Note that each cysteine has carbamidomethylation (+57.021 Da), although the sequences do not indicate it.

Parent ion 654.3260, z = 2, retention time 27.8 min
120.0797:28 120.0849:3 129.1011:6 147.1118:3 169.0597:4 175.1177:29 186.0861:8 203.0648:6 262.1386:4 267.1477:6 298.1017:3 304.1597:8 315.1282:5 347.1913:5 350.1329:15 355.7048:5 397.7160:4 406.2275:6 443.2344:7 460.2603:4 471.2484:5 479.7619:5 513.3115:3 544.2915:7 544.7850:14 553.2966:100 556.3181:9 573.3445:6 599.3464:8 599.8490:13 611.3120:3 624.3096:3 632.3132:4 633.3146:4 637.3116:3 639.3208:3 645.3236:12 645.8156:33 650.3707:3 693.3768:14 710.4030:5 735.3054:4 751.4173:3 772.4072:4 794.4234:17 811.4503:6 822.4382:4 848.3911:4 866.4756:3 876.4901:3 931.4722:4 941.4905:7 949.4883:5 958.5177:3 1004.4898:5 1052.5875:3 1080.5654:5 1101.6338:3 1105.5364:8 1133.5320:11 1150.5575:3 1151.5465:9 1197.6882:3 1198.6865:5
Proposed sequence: SDFFTHIRER
Chance of being right: 0.99
Close rivals: n/a
Matched intensity: 73%
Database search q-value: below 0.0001
Source protein: Magnesium transport protein CorA (corA, A5FE26)
Observed mass: 1306.637 Da
Order taken from the database: S1-D2
Labelled peaks: [(120.0797, "imm(F)"), (175.1177, "y1"), (203.0648, "b2"), (304.1597, "y2"), (347.1913, "y5-NH3^2"), (350.1329, "b3"), (355.7048, "y5^2"), (397.7160, "y6-NH3^2"), (406.2275, "y6^2"), (443.2344, "y3-NH3"), (460.2603, "y3"), (471.2484, "y7-NH3^2"), (479.7619, "y7^2"), (544.2915, "y8-H2O^2"), (544.7850, "y8-NH3^2"), (553.2966, "y8^2"), (556.3181, "y4-NH3"), (573.3445, "y4"), (645.3236, "precursor-H2O^2"), (645.8156, "precursor-NH3^2"), (693.3768, "y5-NH3"), (710.4030, "y5"), (735.3054, "b6"), (794.4234, "y6-NH3"), (811.4503, "y6"), (848.3911, "b7"), (941.4905, "y7-NH3"), (958.5177, "y7"), (1004.4898, "b8"), (1105.5364, "a9"), (1133.5320, "b9")]

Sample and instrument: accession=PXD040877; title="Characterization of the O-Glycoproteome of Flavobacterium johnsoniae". Sample: Flavobacterium johnsoniae UW101. The sample: strain: UW101; extract: SDS-PAGE gel bands, trypsin digest. Proteins were cut into peptides with trypsin. Data were collected on Orbitrap Fusion Lumos.